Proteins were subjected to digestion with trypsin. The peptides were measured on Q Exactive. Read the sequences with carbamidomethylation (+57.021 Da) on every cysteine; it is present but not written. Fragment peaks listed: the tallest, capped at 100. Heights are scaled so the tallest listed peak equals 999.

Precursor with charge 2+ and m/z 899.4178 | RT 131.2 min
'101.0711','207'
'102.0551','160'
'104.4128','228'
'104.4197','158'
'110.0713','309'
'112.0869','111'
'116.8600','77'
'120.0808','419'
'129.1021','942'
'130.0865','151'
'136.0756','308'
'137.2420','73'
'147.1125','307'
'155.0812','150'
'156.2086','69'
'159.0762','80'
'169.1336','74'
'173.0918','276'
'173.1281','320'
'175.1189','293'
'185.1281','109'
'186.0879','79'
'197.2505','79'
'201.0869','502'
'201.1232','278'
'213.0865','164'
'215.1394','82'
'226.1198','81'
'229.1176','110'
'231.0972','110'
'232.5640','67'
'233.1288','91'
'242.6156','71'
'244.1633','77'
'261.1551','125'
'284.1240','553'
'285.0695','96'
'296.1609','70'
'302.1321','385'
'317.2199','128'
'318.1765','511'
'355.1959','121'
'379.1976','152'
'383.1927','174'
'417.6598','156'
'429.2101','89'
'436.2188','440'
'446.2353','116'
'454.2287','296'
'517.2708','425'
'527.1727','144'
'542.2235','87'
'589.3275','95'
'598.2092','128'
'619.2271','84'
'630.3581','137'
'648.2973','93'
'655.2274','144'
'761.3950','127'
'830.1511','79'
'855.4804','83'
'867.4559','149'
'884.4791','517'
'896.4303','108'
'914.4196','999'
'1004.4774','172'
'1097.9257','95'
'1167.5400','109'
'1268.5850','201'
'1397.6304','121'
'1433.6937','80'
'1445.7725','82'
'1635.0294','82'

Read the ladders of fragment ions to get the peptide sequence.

From precursor m/z 899.4178 and charge 2+, the neutral mass comes to 1796.821 Da.

Reading the y ions from the C-terminus, with water plus a proton (19.018) as the start:
y1 147.1125: +128.0947 = K
y2 261.1551: +114.0426 = N
y3 318.1765: +57.0214 = G
y4 446.2353: +128.0588 = Q
y5 517.2708: +71.0355 = A
y6 630.3581: +113.0873 = L/I
y7 761.3950: +131.0369 = M
y9 1004.4774: +243.0824 = a gap consistent with D + Q, or E + N, or G + W
y10 1167.5400: +163.0626 = Y
y11 1268.5850: +101.0450 = T
y12 1397.6304: +129.0454 = E
Gap from the last y ion to MH+: 400.20 = a gap, not read here

In the b series, reading runs from the N-terminus and begins at a proton (1.007):
b2 201.0869: +200.0796 = a gap consistent with A + E
b3 302.1321: +101.0452 = T

b 302.1321 plus y 1397.6304 differs from the neutral mass plus two protons by 99.07 = V

Combined: [200.0796]TVETY[243.0824]MLAQGNK. These steps give only the mass of each gap. L = Leu or Ile.

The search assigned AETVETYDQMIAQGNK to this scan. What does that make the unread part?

The gap of 200.0796 is AE, calculated 200.080.
The gap of 243.0824 is DQ, calculated 243.086.
The whole peptide comes to 1796.825 Da, against 1796.821 measured.

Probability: 99%
Fragment matches:
101.07,Imm-Q
102.06,Imm-E
129.10,y1-H2O
130.09,y1-NH3
136.08,Imm-Y
147.11,y1
173.09,a2
201.09,b2
261.16,y2
284.12,b3-H2O
302.13,b3
318.18,y3
383.19,b4-H2O
429.21,y4-NH3
446.24,y4
517.27,y5
630.36,y6
761.40,y7
1004.48,y9
1167.54,y10
1268.59,y11
1397.63,y12